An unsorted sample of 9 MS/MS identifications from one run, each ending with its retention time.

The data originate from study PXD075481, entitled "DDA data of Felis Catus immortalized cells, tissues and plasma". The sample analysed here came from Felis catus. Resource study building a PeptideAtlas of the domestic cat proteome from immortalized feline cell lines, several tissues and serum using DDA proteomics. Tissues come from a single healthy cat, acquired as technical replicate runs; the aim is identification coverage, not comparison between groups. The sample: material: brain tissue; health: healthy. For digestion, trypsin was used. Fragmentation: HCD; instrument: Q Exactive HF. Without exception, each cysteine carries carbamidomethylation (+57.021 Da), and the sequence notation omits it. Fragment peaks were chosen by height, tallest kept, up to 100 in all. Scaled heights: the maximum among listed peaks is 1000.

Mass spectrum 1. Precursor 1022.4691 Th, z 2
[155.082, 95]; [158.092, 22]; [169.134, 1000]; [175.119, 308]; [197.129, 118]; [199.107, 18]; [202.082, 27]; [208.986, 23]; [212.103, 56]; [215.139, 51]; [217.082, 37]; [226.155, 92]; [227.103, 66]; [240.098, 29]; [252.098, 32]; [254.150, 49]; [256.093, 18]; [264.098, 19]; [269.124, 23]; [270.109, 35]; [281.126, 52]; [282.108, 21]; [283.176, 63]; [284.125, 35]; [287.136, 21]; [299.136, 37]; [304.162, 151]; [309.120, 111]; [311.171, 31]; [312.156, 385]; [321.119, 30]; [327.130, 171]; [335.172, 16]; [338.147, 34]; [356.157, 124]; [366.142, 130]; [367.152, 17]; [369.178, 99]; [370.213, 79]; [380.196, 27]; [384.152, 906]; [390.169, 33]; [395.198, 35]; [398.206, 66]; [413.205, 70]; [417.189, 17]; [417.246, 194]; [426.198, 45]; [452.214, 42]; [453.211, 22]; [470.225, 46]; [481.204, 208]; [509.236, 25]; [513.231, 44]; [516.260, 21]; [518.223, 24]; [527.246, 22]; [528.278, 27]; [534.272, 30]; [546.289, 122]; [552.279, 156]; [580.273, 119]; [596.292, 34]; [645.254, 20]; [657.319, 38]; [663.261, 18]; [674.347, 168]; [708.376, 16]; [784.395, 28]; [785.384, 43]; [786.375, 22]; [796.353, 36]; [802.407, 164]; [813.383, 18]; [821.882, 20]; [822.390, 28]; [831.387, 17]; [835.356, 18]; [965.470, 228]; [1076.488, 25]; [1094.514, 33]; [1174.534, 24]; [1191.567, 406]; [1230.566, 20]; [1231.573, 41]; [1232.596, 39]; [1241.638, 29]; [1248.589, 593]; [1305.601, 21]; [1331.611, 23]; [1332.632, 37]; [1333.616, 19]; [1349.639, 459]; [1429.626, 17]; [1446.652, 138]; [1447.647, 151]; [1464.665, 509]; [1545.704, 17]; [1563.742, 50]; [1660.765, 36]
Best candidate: [-17.0265]-QASGGPVDTGPEYQQELER
Confidence: 0.99
Annotation:
mz,ion
155.082,a(2)
158.092,y(1)-NH3
169.134,PV-CO internal
175.119,y(1)
197.129,PV internal
199.107,PE-CO internal
202.082,SGG internal
212.103,GGP internal
217.082,DT internal
227.103,PE internal
252.098,b(3)-H2O
254.150,GPV internal
270.109,b(3)
284.125,GPE internal
287.136,y(2)-NH3
299.136,a(4)
304.162,y(2)
309.120,b(4)-H2O
311.171,GGPV internal
312.156,PVD internal
327.130,b(4)
356.157,a(5)
366.142,b(5)-H2O
369.178,GPVD internal
384.152,b(5)
390.169,PEY internal
413.205,PVDT internal
417.246,y(3)
453.211,a(6)
470.225,PVDTG internal
481.204,b(6)
518.223,PEYQ internal
528.278,y(4)-H2O
546.289,y(4)
552.279,a(7)
580.273,b(7)
596.292,y(9)++
657.319,y(5)-NH3
674.347,y(5)
784.395,y(6)-H2O
785.384,y(6)-NH3
796.353,b(9)
802.407,y(6)
822.390,y(14)-NH3++
835.356,b(10)-H2O
965.470,y(7)
1094.514,y(8)
1174.534,y(9)-NH3
1191.567,y(9)
1230.566,y(10)-H2O
1248.589,y(10)
1349.639,y(11)
1446.652,y(12)-H2O
1447.647,y(12)-NH3
1464.665,y(12)
1563.742,y(13)
Recorded at 78.3 min

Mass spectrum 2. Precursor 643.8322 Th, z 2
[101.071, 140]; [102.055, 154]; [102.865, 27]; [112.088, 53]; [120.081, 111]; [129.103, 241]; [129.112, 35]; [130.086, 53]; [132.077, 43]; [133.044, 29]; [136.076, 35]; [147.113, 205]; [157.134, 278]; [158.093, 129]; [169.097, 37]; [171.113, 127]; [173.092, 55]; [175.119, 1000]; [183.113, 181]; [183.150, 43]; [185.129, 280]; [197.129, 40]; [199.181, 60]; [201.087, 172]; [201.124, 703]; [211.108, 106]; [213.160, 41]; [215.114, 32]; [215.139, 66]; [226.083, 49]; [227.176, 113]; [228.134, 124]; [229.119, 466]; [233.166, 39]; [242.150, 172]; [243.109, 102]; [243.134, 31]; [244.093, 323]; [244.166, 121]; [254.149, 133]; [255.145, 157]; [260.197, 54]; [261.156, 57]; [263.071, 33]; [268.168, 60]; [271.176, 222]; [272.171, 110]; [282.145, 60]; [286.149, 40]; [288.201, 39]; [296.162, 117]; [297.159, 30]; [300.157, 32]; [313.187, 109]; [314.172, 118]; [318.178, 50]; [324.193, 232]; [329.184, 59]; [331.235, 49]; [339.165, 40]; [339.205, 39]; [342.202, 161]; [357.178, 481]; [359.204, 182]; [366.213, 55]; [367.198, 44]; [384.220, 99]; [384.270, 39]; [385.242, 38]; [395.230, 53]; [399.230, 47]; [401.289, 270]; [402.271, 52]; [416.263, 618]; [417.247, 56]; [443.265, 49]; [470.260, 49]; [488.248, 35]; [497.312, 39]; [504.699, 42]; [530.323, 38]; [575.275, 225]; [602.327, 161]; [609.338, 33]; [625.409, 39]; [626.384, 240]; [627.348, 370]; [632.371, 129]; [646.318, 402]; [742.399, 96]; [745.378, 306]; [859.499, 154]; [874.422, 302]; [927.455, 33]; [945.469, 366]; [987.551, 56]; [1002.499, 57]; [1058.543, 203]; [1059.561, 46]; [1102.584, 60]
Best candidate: EVLAEVASESPR
Confidence: 0.99
Annotation:
mz,ion
102.055,a(1)
112.088,Imm-R-NH3
129.112,Imm-R
158.093,y(1)-NH3
175.119,y(1)
201.124,a(2)
211.108,b(2)-H2O
229.119,b(2)
255.145,y(2)-NH3
272.171,y(2)
282.145,AEV-H2O internal
296.162,LAE-H2O internal
300.157,AEV internal
314.172,LAE internal
324.193,b(3)-H2O
342.202,b(3)
359.204,y(3)
395.230,b(4)-H2O
488.248,y(4)
575.275,y(5)
646.318,y(6)
745.378,y(7)
874.422,y(8)
927.455,y(9)-H2O
945.469,y(9)
1058.543,y(10)
Recorded at 163.7 min

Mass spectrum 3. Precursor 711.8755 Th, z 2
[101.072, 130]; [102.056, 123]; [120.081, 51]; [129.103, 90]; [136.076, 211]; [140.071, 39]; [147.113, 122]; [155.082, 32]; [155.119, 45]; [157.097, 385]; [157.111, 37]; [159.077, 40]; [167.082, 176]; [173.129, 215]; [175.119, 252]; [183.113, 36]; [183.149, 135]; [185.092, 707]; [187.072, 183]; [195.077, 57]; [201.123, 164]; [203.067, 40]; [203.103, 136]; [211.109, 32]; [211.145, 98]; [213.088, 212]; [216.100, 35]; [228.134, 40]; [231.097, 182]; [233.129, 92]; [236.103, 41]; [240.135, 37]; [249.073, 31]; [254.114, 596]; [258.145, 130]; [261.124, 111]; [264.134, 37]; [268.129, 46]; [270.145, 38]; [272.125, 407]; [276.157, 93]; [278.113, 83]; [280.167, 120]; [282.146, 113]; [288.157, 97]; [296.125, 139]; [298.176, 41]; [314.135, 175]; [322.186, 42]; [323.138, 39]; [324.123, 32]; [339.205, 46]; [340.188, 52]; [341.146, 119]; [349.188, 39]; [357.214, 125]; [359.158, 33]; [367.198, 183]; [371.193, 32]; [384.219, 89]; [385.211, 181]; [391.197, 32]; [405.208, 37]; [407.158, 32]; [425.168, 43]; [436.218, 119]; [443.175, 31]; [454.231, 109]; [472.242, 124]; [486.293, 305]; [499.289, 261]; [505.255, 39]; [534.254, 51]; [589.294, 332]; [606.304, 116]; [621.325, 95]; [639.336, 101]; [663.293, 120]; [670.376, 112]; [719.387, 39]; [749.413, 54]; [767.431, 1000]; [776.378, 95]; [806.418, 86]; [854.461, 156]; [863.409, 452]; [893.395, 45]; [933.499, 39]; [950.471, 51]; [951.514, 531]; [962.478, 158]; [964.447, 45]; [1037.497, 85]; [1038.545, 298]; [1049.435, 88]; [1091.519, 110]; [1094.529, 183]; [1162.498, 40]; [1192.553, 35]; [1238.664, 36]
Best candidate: SPSLSPSPPSPIEK
Confidence: 0.99
Annotation:
mz,ion
102.056,Imm-E
129.103,y(1)-H2O
147.113,y(1)
157.097,a(2)
167.082,b(2)-H2O
173.129,SL-CO internal
183.113,SL-H2O internal
183.149,PI-CO internal
185.092,b(2)
201.123,SL internal
211.145,PI internal
254.114,b(3)-H2O
258.145,y(2)-H2O
264.134,PSP-H2O internal
270.145,SLS-H2O internal
272.125,b(3)
276.157,y(2)
280.167,PSL-H2O internal
282.146,PSP internal
288.157,SLS internal
298.176,PSL internal
340.188,PIE internal
357.214,a(4)
367.198,b(4)-H2O
384.219,y(7)++
385.211,b(4)
454.231,b(5)-H2O
472.242,b(5)
486.293,y(4)
621.325,PPSPIE internal
670.376,y(6)
767.431,y(7)
854.461,y(8)
933.499,y(9)-H2O
951.514,y(9)
1038.545,y(10)
1238.664,y(12)
Recorded at 114.1 min

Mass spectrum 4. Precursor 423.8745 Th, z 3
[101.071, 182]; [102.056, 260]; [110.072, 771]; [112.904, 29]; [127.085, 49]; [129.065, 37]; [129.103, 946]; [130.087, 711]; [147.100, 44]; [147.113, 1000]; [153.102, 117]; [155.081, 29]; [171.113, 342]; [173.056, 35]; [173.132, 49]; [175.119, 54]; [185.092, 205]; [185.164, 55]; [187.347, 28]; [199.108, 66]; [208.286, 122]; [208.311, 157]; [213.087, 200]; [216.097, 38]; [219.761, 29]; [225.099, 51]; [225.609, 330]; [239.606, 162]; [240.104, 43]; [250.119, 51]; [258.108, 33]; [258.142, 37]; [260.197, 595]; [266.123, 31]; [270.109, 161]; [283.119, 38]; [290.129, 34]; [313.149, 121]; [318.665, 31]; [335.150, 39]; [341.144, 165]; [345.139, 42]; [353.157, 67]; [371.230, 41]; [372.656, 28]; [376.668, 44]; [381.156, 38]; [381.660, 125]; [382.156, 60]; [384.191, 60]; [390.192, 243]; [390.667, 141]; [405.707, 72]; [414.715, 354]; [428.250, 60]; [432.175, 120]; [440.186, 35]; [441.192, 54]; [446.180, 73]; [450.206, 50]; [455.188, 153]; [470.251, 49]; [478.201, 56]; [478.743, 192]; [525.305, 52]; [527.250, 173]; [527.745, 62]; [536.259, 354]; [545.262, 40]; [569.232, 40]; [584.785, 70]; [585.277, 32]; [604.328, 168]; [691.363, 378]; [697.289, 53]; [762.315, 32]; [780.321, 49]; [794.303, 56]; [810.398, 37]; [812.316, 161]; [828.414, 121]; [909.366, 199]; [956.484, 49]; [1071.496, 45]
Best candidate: TPDGAHSSQEIK
Confidence: 0.99
Annotation:
mz,ion
101.071,Imm-Q
102.056,Imm-E
110.072,Imm-H
129.065,GA internal
129.103,y(1)-H2O
130.087,y(1)-NH3
147.113,y(1)
171.113,a(2)
173.056,DG internal
185.092,PD-CO internal
199.108,b(2)
213.087,PD internal
216.097,SQ internal
225.099,HS internal
258.108,QE internal
260.197,y(2)
266.123,GAH internal
270.109,PDG internal
290.129,b(6)++
341.144,PDGA internal
345.139,SQE internal
353.157,GAHS internal
371.230,y(3)-H2O
390.192,y(11)+++
405.707,y(7)-H2O++
414.715,y(7)++
432.175,SSQE internal
440.186,HSSQ internal
441.192,b(9)++
478.201,PDGAH internal
478.743,y(9)++
527.250,y(10)-H2O++
527.745,y(10)-NH3++
536.259,y(10)++
584.785,y(11)++
604.328,y(5)
691.363,y(6)
828.414,y(7)
956.484,y(9)
1071.496,y(10)
Recorded at 9.3 min

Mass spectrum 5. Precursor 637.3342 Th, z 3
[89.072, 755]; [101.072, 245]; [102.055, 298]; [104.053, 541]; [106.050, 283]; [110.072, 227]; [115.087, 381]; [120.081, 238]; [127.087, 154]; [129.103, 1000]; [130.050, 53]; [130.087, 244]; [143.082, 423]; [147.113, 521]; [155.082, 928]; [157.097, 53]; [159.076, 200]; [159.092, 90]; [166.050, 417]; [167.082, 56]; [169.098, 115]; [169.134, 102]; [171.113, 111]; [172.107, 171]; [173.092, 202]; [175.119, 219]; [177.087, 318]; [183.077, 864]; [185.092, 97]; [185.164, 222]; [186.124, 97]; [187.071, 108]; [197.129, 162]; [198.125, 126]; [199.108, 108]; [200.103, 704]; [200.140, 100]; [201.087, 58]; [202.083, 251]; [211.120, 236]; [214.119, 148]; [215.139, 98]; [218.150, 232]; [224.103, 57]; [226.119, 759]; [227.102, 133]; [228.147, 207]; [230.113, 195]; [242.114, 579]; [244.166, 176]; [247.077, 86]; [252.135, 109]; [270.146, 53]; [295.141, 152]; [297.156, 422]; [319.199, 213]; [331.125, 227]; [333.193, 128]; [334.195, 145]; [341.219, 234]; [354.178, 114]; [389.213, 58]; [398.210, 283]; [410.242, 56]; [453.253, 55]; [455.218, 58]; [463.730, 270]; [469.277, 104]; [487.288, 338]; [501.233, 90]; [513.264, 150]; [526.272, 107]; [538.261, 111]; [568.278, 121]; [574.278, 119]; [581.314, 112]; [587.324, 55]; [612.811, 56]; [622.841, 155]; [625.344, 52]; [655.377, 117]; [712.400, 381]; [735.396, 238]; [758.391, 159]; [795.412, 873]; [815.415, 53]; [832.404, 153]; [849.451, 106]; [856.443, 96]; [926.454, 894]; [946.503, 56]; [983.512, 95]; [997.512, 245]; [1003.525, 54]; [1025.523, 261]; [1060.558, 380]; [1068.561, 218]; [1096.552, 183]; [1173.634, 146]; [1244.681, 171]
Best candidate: AQPGSPQALGGPHGPAPATAK
Confidence: 0.99
Annotation:
mz,ion
101.072,Imm-Q
110.072,Imm-H
129.103,y(1)-H2O
130.087,y(1)-NH3
147.113,y(1)
172.107,a(2)
183.077,b(2)-NH3
200.103,b(2)
200.140,y(2)-H2O
218.150,y(2)
224.103,PGS-H2O internal
226.119,GPA internal
242.114,PGS internal
252.135,PAT-H2O internal
270.146,PAT internal
297.156,b(3)
319.199,y(3)
354.178,b(4)
410.242,PQAL internal
469.277,y(5)-H2O
487.288,y(5)
538.261,b(6)
587.324,y(13)++
622.841,y(14)++
655.377,y(7)
712.400,y(8)
735.396,y(16)++
849.451,y(9)
946.503,y(10)
1003.525,y(11)
1060.558,y(12)
1173.634,y(13)
1244.681,y(14)
Apparently also in the isolation window: ARPQQVDMVAAS, charge 2, m/z 636.83; its peaks: y(1) 106.050, y(2) 177.087, b(2) 228.147, b(5) 581.314, b(7) 795.412, b(8) 926.454, b(9) 1025.523, b(10) 1096.552
Recorded at 21.5 min

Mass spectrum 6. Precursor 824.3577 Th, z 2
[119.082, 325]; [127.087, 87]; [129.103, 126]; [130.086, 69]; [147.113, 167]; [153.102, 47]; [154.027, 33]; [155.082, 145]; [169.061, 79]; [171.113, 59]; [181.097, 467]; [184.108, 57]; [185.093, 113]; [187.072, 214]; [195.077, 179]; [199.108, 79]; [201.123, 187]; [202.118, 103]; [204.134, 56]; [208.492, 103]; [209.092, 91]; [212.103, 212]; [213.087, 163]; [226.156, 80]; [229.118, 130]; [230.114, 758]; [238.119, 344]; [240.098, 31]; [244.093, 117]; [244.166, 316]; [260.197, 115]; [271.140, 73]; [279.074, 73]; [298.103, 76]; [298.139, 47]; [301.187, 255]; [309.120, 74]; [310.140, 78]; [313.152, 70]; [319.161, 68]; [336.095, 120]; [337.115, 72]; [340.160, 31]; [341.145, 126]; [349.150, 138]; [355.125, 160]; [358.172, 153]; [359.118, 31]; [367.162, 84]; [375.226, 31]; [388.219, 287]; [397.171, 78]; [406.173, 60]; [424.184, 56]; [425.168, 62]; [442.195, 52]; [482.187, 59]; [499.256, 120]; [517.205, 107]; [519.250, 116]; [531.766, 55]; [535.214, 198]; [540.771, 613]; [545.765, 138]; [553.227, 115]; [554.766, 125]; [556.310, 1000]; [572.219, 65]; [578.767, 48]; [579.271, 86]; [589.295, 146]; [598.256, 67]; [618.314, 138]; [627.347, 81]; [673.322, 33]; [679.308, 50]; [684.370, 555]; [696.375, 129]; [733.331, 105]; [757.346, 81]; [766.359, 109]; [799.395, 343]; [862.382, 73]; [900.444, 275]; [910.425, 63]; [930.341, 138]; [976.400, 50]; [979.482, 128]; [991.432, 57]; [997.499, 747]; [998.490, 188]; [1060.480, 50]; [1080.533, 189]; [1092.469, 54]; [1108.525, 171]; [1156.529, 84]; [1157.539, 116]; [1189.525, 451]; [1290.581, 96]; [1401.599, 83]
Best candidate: TQQTPTEEDNEDLK
Confidence: 0.90
Annotation:
mz,ion
129.103,y(1)-H2O
130.086,y(1)-NH3
147.113,y(1)
202.118,a(2)
212.103,b(2)-H2O
213.087,b(2)-NH3
230.114,b(2)
260.197,y(2)
340.160,b(3)-H2O
341.145,b(3)-NH3
358.172,b(3)
359.118,EDN internal
375.226,y(3)
442.195,b(4)-NH3
572.219,PTEED internal
618.314,y(5)
733.331,y(6)
862.382,y(7)
991.432,y(8)
1092.469,y(9)
1189.525,y(10)
1290.581,y(11)
1401.599,y(12)-NH3
Recorded at 13.8 min

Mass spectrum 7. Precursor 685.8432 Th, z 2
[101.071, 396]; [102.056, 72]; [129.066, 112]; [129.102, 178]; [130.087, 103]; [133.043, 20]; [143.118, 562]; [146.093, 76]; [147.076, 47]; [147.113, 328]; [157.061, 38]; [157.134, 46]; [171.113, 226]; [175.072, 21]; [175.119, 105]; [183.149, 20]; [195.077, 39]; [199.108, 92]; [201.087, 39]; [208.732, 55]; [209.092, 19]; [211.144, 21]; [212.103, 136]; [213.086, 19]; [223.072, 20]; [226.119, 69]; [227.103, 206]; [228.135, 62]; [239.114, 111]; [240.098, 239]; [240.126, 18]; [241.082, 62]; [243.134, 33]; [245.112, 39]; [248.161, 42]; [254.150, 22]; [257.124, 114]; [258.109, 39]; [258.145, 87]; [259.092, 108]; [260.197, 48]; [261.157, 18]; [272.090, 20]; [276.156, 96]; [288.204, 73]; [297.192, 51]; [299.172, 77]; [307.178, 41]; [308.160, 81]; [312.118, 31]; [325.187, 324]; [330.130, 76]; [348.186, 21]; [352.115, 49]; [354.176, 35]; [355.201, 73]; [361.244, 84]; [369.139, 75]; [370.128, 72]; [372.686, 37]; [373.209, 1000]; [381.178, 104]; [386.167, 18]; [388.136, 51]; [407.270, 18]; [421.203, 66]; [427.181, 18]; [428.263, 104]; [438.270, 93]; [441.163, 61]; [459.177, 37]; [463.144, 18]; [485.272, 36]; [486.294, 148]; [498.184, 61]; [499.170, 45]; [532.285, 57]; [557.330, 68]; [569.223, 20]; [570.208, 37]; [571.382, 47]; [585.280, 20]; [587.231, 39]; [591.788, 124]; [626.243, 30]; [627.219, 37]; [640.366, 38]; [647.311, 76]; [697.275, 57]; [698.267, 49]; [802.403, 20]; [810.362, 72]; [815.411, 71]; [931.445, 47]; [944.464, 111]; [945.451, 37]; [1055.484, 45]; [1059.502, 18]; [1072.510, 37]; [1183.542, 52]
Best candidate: AVQQEEEALPEK
Confidence: 0.99
Annotation:
mz,ion
101.071,Imm-Q
102.056,Imm-E
129.102,y(1)-H2O
130.087,y(1)-NH3
143.118,a(2)
147.113,y(1)
171.113,b(2)
258.145,y(2)-H2O
276.156,y(2)
299.172,b(3)
312.118,EEA-H2O internal
330.130,EEA internal
355.201,y(3)-H2O
370.128,EEE-H2O internal
373.209,y(3)
386.167,QQE internal
388.136,EEE internal
486.294,y(4)
557.330,y(5)
591.788,y(10)-H2O++
815.411,y(7)
944.464,y(8)
1055.484,y(9)-NH3
1072.510,y(9)
1183.542,y(10)-NH3
Recorded at 19.9 min

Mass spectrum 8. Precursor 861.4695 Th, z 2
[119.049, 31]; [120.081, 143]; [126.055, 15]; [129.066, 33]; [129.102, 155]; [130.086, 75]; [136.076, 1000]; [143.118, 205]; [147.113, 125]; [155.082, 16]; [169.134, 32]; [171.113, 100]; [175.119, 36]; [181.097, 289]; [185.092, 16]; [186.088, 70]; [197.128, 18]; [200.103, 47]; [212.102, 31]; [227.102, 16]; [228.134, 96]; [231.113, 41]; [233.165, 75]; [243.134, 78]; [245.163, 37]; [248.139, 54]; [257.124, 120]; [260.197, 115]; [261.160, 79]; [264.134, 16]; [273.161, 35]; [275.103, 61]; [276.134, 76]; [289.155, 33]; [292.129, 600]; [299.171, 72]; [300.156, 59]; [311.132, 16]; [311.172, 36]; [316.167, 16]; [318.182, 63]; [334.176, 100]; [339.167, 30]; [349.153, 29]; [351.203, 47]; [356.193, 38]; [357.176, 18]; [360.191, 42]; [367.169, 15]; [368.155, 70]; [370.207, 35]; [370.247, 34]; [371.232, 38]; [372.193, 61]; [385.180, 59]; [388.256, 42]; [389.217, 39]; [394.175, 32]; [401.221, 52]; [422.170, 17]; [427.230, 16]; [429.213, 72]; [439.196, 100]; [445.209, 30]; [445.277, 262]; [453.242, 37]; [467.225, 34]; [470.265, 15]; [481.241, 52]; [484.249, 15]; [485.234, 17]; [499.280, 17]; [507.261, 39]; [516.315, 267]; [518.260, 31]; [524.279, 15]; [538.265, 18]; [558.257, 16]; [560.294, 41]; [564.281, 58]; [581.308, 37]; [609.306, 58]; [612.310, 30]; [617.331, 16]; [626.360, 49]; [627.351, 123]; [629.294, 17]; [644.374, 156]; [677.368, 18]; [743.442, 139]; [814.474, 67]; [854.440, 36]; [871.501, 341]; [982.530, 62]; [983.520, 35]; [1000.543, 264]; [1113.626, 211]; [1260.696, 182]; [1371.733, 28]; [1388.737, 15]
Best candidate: GIYQFLEGAVQAGQLK
Confidence: 0.99
Annotation:
mz,ion
120.081,Imm-F
129.066,GA internal
129.102,y(1)-H2O
130.086,y(1)-NH3
136.076,Imm-Y
143.118,a(2)
147.113,y(1)
171.113,b(2)
186.088,GQ internal
200.103,QA internal
228.134,VQ internal
233.165,FL-CO internal
243.134,LE internal
248.139,QF-CO internal
257.124,QAG internal
260.197,y(2)
261.160,FL internal
264.134,YQ-CO internal
276.134,QF internal
292.129,YQ internal
299.171,AVQ internal
300.156,LEG internal
316.167,b(3)-H2O
334.176,b(3)
356.193,GAVQ internal
357.176,EGAV internal
370.207,AVQA internal
370.247,y(3)-H2O
371.232,y(3)-NH3
388.256,y(3)
389.217,QFL internal
439.196,YQF internal
445.209,b(4)-NH3
445.277,y(4)
516.315,y(5)
518.260,QFLE internal
581.308,a(5)
609.306,b(5)
627.351,y(6)-NH3
644.374,y(6)
743.442,y(7)
814.474,y(8)
871.501,y(9)
982.530,y(10)-H2O
983.520,y(10)-NH3
1000.543,y(10)
1113.626,y(11)
1260.696,y(12)
1371.733,y(13)-NH3
Recorded at 205.8 min

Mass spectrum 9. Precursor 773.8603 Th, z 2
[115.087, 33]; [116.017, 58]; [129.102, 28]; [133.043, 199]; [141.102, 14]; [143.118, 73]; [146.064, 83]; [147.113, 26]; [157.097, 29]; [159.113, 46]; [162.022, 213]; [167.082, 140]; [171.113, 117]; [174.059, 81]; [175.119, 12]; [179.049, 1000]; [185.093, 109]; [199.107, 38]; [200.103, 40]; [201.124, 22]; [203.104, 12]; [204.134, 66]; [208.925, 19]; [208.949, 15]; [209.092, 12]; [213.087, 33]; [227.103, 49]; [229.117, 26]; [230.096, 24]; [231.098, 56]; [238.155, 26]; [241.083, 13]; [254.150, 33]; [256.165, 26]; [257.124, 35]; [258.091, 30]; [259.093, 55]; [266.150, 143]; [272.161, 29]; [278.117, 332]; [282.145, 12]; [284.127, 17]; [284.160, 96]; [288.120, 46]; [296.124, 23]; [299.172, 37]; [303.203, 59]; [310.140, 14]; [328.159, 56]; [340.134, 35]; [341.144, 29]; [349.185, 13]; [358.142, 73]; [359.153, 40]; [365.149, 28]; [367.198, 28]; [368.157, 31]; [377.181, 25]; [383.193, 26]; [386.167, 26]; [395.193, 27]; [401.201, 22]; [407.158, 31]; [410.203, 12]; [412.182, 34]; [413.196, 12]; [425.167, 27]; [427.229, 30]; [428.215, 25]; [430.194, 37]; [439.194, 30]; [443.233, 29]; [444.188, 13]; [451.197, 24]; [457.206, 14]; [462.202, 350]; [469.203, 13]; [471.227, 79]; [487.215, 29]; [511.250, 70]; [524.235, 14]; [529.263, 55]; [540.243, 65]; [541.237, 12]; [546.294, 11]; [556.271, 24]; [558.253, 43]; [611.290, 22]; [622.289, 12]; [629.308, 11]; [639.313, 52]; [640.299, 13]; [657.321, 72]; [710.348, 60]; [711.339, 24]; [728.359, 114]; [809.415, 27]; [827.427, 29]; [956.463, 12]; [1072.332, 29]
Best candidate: AVTEGAQAVEEPSVC
Confidence: 0.99
Annotation:
mz,ion
133.043,Imm-C(cam)
143.118,a(2)
157.097,PS-CO internal
167.082,PS-H2O internal
171.113,b(2)
179.049,y(1)
185.093,PS internal
199.107,EP-CO internal
200.103,AQ internal
201.124,VT internal
203.104,TE-CO internal
209.092,EP-H2O internal
213.087,TE-H2O internal
227.103,EP internal
229.117,VE internal
231.098,TE internal
241.083,EE-H2O internal
254.150,b(3)-H2O
257.124,GAQ internal
259.093,EE internal
266.150,PSV-H2O internal
272.161,b(3)
278.117,y(2)
284.160,PSV internal
288.120,TEG internal
299.172,QAV internal
328.159,GAQA internal
365.149,y(3)
383.193,b(4)-H2O
386.167,EGAQ internal
401.201,b(4)
428.215,QAVE internal
444.188,y(4)-H2O
462.202,y(4)
511.250,b(6)-H2O
529.263,b(6)
639.313,b(7)-H2O
640.299,b(7)-NH3
657.321,b(7)
710.348,b(8)-H2O
728.359,b(8)
809.415,b(9)-H2O
827.427,b(9)
956.463,b(10)
Recorded at 58.9 min